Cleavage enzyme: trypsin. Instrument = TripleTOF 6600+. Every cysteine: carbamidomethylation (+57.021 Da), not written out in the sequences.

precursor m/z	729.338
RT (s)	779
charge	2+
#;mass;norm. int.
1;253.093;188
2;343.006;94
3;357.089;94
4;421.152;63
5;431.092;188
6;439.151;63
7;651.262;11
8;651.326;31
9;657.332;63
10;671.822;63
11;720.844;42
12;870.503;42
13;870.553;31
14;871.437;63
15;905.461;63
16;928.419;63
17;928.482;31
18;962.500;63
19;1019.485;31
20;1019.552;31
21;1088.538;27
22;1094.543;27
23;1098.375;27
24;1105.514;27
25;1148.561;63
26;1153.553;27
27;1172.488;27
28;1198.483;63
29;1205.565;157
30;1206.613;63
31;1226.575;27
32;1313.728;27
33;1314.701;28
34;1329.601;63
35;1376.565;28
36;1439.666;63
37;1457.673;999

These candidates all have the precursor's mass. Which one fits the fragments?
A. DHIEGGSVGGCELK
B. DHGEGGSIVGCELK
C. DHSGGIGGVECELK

Option B.

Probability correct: 99%
Identified fragments:
- b2, 253.09
- b4-18, 421.15
- b4, 439.15
- y13^2, 671.82
- y8, 905.46
- y9, 962.50
- y11, 1148.56
- b12, 1198.48
- y12, 1205.57
- precursor, 1457.67